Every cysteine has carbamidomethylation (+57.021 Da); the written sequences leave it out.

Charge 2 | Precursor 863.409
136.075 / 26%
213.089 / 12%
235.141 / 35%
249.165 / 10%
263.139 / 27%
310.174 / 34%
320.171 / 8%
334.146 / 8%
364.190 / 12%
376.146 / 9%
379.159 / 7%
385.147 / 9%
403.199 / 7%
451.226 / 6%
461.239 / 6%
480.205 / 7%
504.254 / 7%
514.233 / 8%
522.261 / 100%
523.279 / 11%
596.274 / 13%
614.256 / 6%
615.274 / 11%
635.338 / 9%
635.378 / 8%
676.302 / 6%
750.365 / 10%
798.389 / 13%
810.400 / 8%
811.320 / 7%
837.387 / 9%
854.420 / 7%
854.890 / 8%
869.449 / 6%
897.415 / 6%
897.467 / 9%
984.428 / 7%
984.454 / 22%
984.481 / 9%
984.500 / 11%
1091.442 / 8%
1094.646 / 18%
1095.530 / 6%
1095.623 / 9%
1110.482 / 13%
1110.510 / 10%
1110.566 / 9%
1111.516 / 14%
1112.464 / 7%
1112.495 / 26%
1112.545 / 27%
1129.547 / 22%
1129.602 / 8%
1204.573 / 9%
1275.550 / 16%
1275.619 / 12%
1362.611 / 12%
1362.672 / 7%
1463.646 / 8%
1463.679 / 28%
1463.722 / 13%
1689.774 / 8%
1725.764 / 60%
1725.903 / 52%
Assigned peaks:
ion	m/z
y4	522.261
a2	235.141
y2	310.174
y12	1463.679
b2	263.139
y9	1112.545
Y immonium	136.075
b5-H2O	596.274
y11	1362.611
y10	1275.619
b3	364.190
y6	750.365
y5	635.338
b10	1204.573
y8	984.481
precursor-NH3²⁺	854.890
y4-H2O	504.254
precursor-H2O²⁺	854.420
y9-NH3	1095.530
b4	451.226
Potential peptides:
1. YVTSYQSFDIPDYK (confidence 0.99)
Mods: none; Elemental formula: C81H112N16O26; Monoisotopic mass: 1724.7934 Da; Explained intensity: 42%; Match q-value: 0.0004; Residues the ladder does not order: Y1-V2, S7-F8, P11-D12, Y13-K14

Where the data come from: Source species: Strongyloides stercoralis. Sample conditions: material: infective third-stage larvae (iL3); time: 3 days agar plate culture; extract: RapiGest SF in TEAB lysate, tryptic digest. Proteolytic enzyme: trypsin. The measurements were made on TripleTOF 5600.